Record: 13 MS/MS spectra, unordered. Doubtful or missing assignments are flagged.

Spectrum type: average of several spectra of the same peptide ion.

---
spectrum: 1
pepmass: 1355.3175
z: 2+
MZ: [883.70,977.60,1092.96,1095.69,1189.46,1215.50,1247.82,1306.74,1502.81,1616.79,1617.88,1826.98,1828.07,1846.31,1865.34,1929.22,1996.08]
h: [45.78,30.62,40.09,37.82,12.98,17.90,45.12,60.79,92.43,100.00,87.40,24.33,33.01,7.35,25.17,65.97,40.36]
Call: [iTRAQ8plex]-IINSDEIQSVVNPIK[iTRAQ8plex]K[iTRAQ8plex] (90%)
Mods: an iTRAQ 8-plex tag on the N-terminus, an iTRAQ 8-plex tag on K15 and an iTRAQ 8-plex tag on K16
Elemental formula: C100[13C]21H209N30[15N]3O35
Bonds covered: 4 of 15
Stretches of unproven order: I1-V10, P13-I14
Annotation:
y2 883.70
a8 or y5-H2O 1189.46
y6 1306.74
b11 1502.81
b12 1616.79
b12+i 1617.88
b14 1826.98
b14+i 1828.07
y11-NH3 1846.31

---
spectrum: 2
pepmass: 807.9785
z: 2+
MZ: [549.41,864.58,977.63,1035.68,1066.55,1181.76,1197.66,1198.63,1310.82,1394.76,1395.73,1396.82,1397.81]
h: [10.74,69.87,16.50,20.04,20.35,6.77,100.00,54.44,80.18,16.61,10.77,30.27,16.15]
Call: [iTRAQ8plex]-IYGLGPVC[Carbamidomethyl]K[iTRAQ8plex] (90%)
Mods: an iTRAQ 8-plex tag on the N-terminus, carbamidomethylation on C8 and an iTRAQ 8-plex tag on K9
Elemental formula: C60[13C]14H123N17[15N]2O18S
Bonds covered: 3 of 8
Stretches of unproven order: Y2-G3, G5-K9
Annotation:
y5 864.58
y6 977.63
y8 1197.66
y8+i 1198.63

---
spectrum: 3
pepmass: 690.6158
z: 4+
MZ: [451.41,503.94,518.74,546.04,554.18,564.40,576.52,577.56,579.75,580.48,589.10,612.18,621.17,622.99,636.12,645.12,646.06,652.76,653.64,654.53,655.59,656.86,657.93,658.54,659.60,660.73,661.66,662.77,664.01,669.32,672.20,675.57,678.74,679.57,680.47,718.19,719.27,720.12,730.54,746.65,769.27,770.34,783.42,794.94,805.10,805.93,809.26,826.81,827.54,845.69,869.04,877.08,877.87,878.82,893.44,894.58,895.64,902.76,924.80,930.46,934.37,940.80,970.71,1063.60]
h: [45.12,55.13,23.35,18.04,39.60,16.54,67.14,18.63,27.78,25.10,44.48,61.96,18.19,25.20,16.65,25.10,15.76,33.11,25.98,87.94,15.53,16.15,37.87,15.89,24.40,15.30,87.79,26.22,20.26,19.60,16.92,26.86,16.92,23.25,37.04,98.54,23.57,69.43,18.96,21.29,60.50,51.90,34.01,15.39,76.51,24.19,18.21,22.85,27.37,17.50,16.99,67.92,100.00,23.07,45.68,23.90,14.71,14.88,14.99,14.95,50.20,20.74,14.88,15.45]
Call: [iTRAQ8plex]-QMAEEITSMLVADGVSNDK[iTRAQ8plex]L (99%)
Mods: an iTRAQ 8-plex tag on the N-terminus and an iTRAQ 8-plex tag on K19
Elemental formula: C103[13C]14H199N29[15N]2O40S2
Bonds covered: 9 of 19
Stretches of unproven order: Q1-E5, T7-S8, D13-V15, S16-N17, D18-L20
Annotation:
y2 or b2 564.40
y8²⁺ 576.52
y10²⁺ 661.66
y3 679.57
y11²⁺ 718.19
b10²⁺ 720.12
b11²⁺ 769.27
y12²⁺ 783.42
b12²⁺ 805.10
y14²⁺ 877.87
b5 893.44
b5+i 894.58
y15²⁺ 934.37
b15²⁺ 940.80

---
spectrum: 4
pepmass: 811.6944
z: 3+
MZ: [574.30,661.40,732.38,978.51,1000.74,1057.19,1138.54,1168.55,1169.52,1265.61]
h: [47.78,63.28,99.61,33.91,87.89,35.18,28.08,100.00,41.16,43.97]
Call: [iTRAQ8plex]-EC[Carbamidomethyl]PNATC[Carbamidomethyl]GAGTFMASHFDR (90%)
Mods: an iTRAQ 8-plex tag on the N-terminus, carbamidomethylation on C2 and carbamidomethylation on C7
Elemental formula: C94[13C]7H153N30[15N]O33S3
Bonds covered: 5 of 18
Stretches of unproven order: C2-A9, G10-M13, H16-R19
Annotation:
y4 574.30
y5 661.40
y6 732.38
y18²⁺ 1000.74
y10 1168.55
y10+i 1169.52
b9 1265.61

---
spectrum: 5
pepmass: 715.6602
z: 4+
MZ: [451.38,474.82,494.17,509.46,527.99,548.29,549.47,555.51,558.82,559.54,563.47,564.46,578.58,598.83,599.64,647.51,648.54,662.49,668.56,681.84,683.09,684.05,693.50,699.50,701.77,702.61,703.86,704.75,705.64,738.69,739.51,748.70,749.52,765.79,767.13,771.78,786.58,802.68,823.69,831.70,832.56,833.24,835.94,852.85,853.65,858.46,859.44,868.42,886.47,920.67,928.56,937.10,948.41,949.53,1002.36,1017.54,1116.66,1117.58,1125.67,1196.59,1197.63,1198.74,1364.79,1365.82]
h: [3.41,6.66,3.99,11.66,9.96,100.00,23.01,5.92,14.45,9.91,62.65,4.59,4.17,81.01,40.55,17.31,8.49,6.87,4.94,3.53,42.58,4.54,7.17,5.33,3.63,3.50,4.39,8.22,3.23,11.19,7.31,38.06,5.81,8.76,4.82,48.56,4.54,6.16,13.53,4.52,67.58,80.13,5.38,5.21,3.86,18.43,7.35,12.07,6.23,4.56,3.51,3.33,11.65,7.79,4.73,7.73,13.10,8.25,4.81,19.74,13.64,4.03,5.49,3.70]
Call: [iTRAQ8plex]-GPGGDVAPVAAPAPAATPAPTAAVPK[iTRAQ8plex] (90%)
Mods: an iTRAQ 8-plex tag on the N-terminus and an iTRAQ 8-plex tag on K26
Elemental formula: C115[13C]14H211N33[15N]2O37
Bonds covered: 10 of 25
Stretches of unproven order: G1-A7, P8-V9, P12-A13, P14-A15, A16-A19, P20-A23
Annotation:
y1 451.38
b9²⁺ 527.99
y2 548.29
y2+i 549.47
b10²⁺ 563.47
b11²⁺ 598.83
y3 647.51
y3+i 648.54
b13²⁺ 683.09
y13²⁺ 748.70
b15²⁺ 767.13
y15-H2O²⁺ 823.69
y15²⁺ 832.56
b7 858.46
b7+i 859.44
y16²⁺ 868.42
b19²⁺ 937.10
b10 1125.67
b11 1196.59
b11+i 1197.63
b13 1364.79
b13+i 1365.82

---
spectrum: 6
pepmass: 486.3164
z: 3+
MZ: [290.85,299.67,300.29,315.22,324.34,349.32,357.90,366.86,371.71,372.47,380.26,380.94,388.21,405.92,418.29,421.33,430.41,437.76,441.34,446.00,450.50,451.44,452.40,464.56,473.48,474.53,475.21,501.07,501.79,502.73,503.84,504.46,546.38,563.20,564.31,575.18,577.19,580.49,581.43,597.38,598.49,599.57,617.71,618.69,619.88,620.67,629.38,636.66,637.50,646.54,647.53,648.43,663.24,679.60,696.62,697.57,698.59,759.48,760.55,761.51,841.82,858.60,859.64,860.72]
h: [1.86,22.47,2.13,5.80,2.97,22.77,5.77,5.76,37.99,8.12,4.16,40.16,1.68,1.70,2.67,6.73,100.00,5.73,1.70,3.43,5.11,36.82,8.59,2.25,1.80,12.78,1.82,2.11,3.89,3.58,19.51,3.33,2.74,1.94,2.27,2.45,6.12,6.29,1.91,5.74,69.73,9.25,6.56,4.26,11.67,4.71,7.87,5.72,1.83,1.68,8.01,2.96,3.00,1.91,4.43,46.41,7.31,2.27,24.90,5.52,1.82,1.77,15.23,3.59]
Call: [iTRAQ8plex]-LQTIVFK[iTRAQ8plex] (99%)
Mods: an iTRAQ 8-plex tag on the N-terminus and an iTRAQ 8-plex tag on K7
Elemental formula: C55[13C]14H117N15[15N]2O16
Bonds covered: 6 of 6
Stretches of unproven order: none
Annotation:
y2²⁺ 299.67
y3²⁺ 349.32
b4-H2O²⁺ 371.71
b4²⁺ 380.94
b1 418.29
b5²⁺ 430.41
y1 451.44
y1+i 452.40
b6²⁺ 503.84
b2 546.38
y2-H2O 580.49
y2-H2O+i 581.43
y2 598.49
y2+i 599.57
b3 647.53
b3+i 648.43
y3 697.57
y3+i 698.59
b4 760.55
b4+i 761.51
b5 859.64
b5+i 860.72

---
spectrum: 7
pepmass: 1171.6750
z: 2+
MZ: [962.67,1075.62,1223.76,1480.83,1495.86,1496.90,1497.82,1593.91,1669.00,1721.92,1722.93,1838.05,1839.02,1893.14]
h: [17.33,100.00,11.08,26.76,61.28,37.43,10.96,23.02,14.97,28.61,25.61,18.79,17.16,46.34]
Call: [iTRAQ8plex]-SLGLGDLDFSAVIEAVK[iTRAQ8plex] (90%)
Mods: an iTRAQ 8-plex tag on the N-terminus and an iTRAQ 8-plex tag on K17
Elemental formula: C92[13C]14H176N24[15N]2O32
Bonds covered: 5 of 16
Stretches of unproven order: S1-L2, G3-D6, L7-D8, F9-A11, V12-E14, A15-K17
Annotation:
y6 962.67
b8 1075.62
y11 1495.86
y11+i 1496.90
y12-NH3 1593.91
b14 1721.92
b14+i 1722.93
y15 1838.05
y15+i 1839.02

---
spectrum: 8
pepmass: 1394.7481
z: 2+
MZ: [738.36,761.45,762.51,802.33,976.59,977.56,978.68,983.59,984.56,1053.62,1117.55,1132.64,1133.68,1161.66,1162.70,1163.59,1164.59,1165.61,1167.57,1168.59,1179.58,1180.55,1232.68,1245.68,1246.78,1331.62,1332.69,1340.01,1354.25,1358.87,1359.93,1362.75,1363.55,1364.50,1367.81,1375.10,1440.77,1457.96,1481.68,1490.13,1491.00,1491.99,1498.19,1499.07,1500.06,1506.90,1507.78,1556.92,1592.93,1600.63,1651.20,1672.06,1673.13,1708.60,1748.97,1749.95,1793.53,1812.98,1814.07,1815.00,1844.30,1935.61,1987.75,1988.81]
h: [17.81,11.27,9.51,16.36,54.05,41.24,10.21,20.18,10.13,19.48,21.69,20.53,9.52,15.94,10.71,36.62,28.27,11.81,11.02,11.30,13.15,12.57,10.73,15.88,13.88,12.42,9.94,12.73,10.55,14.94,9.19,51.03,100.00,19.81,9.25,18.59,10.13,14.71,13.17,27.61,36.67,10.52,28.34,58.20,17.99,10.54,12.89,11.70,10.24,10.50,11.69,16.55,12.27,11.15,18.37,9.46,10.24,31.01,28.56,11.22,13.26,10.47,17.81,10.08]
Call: [iTRAQ8plex]-VLNMVDGVLLVVDSVEGPM[Oxidation]PQTR (90%)
Mods: an iTRAQ 8-plex tag on the N-terminus and oxidation on M19
Elemental formula: C114[13C]7H206N31[15N]O38S2
Bonds covered: 9 of 22
Stretches of unproven order: V1-M4, V5-D6, G7-V8, S14-E16, G17-R23
Annotation:
b4 762.51
y7 802.33
b6 976.59
b6+i 977.56
y10 1117.55
b8 1132.64
b8+i 1133.68
y11 1232.68
b9 1245.68
b9+i 1246.78
y12 1331.62
y12+i 1332.69
b10 1358.87
b10+i 1359.93
b11-NH3 1440.77
b11 1457.96
b12 1556.92
b13 1672.06
b13+i 1673.13
y17 1812.98
y17+i 1814.07

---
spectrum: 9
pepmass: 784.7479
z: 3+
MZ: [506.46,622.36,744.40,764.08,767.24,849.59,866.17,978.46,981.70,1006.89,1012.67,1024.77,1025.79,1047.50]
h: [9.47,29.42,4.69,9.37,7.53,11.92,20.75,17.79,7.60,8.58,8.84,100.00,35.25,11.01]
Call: [iTRAQ8plex]-SDDQVESYIK[iTRAQ8plex]PSYGR (90%)
Mods: an iTRAQ 8-plex tag on the N-terminus and an iTRAQ 8-plex tag on K10
Elemental formula: C89[13C]14H162N26[15N]2O34
Bonds covered: 4 of 14
Stretches of unproven order: S1-D3, Q4-V5, S7-I9, K10-R15
Annotation:
y6²⁺ 506.46
b3 622.36
b5 849.59
y12²⁺ 866.17
b6 978.46
b7-H2O 1047.50

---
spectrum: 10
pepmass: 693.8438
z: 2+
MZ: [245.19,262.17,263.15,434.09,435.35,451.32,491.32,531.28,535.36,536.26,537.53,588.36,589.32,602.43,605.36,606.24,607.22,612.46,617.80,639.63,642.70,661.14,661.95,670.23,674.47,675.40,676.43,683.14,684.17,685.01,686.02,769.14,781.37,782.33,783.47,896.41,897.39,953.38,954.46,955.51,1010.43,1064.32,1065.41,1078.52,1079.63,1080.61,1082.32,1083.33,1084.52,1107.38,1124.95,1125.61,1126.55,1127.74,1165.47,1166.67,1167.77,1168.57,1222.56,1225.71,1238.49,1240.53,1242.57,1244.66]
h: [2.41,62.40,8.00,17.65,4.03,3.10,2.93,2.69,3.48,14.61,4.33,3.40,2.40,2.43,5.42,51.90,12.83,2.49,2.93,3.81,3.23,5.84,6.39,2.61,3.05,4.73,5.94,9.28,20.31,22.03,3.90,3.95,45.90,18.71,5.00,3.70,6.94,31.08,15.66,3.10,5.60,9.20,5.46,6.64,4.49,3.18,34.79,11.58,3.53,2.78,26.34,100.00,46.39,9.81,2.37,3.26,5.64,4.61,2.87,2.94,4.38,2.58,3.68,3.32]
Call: [iTRAQ8plex]-EGDYQLDSR (99%)
Mods: an iTRAQ 8-plex tag on the N-terminus
Elemental formula: C51[13C]7H91N16[15N]O22
Bonds covered: 6 of 8
Stretches of unproven order: Y4-Q5, S8-R9
Annotation:
y2-NH3 245.19
y2 262.17
b1 434.09
b2 491.32
b3-H2O 588.36
b3 606.24
b3+i 607.22
p-H2O²⁺ 685.01
y6 781.37
y6+i 782.33
y7 896.41
b5 897.39
y8 953.38
y8+i 954.46
b6 1010.43
b7 1125.61
b7+i 1126.55

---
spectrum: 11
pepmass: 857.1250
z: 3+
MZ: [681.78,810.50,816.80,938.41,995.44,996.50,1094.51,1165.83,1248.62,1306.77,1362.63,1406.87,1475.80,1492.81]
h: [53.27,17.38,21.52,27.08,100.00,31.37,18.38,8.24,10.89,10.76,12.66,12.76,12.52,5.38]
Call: [iTRAQ8plex]-YLDNPLNIDLVGDQDEK[iTRAQ8plex] (90%)
Mods: an iTRAQ 8-plex tag on the N-terminus and an iTRAQ 8-plex tag on K17
Elemental formula: C99[13C]14H181N27[15N]2O38
Bonds covered: 5 of 16
Stretches of unproven order: Y1-N4, P5-D9, D13-K17
Annotation:
b9²⁺ 681.78
b4 810.50
b12²⁺ 816.80
y5 938.41
y6 995.44
y6+i 996.50
y7 1094.51
b9 1362.63
b10 1475.80

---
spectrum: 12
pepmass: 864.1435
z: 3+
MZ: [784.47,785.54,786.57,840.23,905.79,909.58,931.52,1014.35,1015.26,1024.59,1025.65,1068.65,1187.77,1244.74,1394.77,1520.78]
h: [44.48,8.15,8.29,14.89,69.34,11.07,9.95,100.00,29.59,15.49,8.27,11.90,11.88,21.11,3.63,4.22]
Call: [iTRAQ8plex]-ESFDFRPGMISINLDLK[iTRAQ8plex] (60%)
Annotation:
b11²⁺ 786.57
b15²⁺ 1014.35
b6-H2O 1068.65

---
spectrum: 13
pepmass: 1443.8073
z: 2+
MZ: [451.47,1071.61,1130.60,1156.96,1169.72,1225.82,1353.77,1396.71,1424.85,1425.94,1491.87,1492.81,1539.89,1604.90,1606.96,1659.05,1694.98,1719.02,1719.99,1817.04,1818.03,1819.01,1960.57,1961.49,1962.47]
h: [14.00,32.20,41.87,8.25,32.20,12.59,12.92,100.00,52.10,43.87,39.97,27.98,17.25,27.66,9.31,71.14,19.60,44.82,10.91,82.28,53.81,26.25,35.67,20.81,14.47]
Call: [iTRAQ8plex]-GIIEPISDVYVNLVNADFTAK[iTRAQ8plex] (90%)
Mods: an iTRAQ 8-plex tag on the N-terminus and an iTRAQ 8-plex tag on K21
Elemental formula: C118[13C]14H212N30[15N]2O39
Bonds covered: 6 of 20
Stretches of unproven order: G1-V9, Y10-V11, N15-A20
Annotation:
y1 451.47
y8 1169.72
y10 1396.71
b12 1604.90
y12 1659.05
b14 1817.04
b14+i 1818.03

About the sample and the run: Biological source: Arabidopsis thaliana. Fragmentation was carried out by CID. Fragments were measured at unit resolution, so match them within 0.5 m/z.